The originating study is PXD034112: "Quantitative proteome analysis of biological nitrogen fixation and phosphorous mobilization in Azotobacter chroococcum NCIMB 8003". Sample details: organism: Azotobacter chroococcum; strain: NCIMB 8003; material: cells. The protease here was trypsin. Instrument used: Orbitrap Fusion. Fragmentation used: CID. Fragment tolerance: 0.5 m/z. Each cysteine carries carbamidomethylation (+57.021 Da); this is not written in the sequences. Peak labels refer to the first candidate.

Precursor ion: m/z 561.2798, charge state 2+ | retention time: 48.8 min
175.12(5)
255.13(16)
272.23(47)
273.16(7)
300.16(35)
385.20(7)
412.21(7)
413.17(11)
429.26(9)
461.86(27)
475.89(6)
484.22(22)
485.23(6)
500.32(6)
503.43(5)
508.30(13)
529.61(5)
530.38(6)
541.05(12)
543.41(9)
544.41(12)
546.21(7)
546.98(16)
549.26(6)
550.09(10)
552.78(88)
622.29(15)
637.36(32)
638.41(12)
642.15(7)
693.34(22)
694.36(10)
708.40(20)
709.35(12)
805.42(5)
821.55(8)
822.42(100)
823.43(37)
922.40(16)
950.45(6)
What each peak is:
175.12: y1
255.13: y4 2+
272.23: a2
300.16: b2
429.26: b3
500.32: b4
508.30: y4
622.29: y5
693.34: y6
694.36: y6 isotope
805.42: y7-NH3
822.42: y7
823.43: y7 isotope
Sequences that fit:
* WIEANGFER (secure)
PTMs: none
Calculated monoisotopic mass: 1120.5302 Da
Matched intensity: 46%
Bonds covered: 5 of 8
Measured neutral mass: 1120.545 Da
Order not fixed by the main ion series: W1-I2, G6-E8